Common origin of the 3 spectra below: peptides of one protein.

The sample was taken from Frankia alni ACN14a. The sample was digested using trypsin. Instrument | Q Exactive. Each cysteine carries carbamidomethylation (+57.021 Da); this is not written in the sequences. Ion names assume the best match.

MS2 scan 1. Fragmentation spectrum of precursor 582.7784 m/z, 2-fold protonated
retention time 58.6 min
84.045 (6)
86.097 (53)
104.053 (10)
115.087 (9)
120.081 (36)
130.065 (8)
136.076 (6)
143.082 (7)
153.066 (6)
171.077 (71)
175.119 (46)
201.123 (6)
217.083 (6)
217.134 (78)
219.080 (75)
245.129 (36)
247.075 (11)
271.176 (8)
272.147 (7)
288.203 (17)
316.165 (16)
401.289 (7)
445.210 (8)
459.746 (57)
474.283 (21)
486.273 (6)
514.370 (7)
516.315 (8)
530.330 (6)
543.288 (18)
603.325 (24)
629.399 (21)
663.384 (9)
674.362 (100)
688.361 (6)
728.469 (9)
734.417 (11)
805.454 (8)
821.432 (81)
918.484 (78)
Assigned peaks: {"84.045": "Imm-E-H2O", "86.097": "Imm-L/I", "104.053": "Imm-M", "120.081": "Imm-F", "175.119": "y1+", "217.134": "internal PF-CO", "219.080": "a2+", "245.129": "internal PF", "247.075": "b2+", "271.176": "y2-NH3+", "288.203": "y2+", "316.165": "internal PFA", "445.210": "internal PFAE", "459.746": "y7++", "474.283": "y3+", "603.325": "y4+", "674.362": "y5+", "821.432": "y6+", "918.484": "y7+"}
Peptide matches:
* DMPFAEWIR, probability 99%
Apparently also in the isolation window: AAAGNLAEAGLAAFVEIR/3 at m/z 581.98, with b2+ 143.082, y4+ 516.315, y5+ 663.384, y6+ 734.417, y7+ 805.454

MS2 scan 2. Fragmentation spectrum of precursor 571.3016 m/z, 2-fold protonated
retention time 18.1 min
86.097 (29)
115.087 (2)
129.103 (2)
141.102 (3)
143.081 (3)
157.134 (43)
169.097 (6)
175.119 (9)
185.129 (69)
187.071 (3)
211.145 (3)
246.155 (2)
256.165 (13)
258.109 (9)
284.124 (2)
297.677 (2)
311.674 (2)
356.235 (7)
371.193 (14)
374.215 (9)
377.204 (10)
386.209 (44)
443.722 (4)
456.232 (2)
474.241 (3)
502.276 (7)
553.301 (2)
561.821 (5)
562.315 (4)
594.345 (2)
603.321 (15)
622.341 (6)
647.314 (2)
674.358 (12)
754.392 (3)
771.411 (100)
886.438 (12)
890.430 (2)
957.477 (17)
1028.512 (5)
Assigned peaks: {"86.097": "Imm-L/I", "115.087": "internal AA-CO", "141.102": "internal PA-CO", "143.081": "internal AA", "157.134": "a2+", "169.097": "internal PA", "175.119": "y1+", "185.129": "b2+", "187.071": "internal AD", "246.155": "y2+", "256.165": "b3+", "258.109": "internal AAD", "284.124": "internal ADP", "371.193": "b4+", "374.215": "y4+", "377.204": "y8-H2O++", "386.209": "y8++", "443.722": "y9++", "502.276": "y5+", "603.321": "y6+", "674.358": "y7+", "771.411": "y8+", "886.438": "y9+", "957.477": "y10+", "1028.512": "y11+"}
Peptide matches:
* LAADPATQGAAR, probability 99%

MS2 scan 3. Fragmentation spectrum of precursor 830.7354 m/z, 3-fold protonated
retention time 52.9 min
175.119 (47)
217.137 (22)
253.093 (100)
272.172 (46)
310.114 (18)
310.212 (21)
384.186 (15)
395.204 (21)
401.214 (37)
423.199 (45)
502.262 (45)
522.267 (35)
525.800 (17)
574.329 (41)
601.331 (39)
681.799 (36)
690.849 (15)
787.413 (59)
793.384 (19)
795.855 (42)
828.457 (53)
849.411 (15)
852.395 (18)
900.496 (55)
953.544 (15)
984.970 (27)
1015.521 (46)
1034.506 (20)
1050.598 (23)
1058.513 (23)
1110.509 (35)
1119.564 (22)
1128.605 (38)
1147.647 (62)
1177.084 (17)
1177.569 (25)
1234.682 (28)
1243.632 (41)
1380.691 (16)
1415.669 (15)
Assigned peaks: {"175.119": "y1+", "253.093": "b2+", "310.114": "b3+", "384.186": "y3-NH3+", "395.204": "a4+", "401.214": "y3+", "423.199": "b4+", "502.262": "y4+", "522.267": "b5+", "601.331": "y5+", "681.799": "b13++", "690.849": "y11++", "787.413": "y6+", "793.384": "b8+", "795.855": "b15++", "849.411": "y14++", "852.395": "b16++", "900.496": "y7+", "984.970": "y17++", "1015.521": "y8+", "1034.506": "y18++", "1110.509": "b11+", "1119.564": "y20++", "1128.605": "y9+", "1243.632": "y10+", "1380.691": "y11+"}
Peptide matches:
* HDGLVGVDTTDHDLDLWVTPER, probability 99%
Apparently also in the isolation window: LTIVSPPPPSADLVVR/2 at m/z 830.99, with y9+ 953.544, y10+ 1050.598, y11+ 1147.647, y12+ 1234.682

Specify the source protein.
DUF402 domain-containing protein (FRAAL4223, Q0RI07).

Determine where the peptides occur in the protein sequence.
LAADPATQGAAR (61-72), DMPFAEWIR (135-143), HDGLVGVDTTDHDLDLWVTPER (196-217).

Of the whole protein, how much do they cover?
They cover 15% of the protein, 43 of its 291 residues.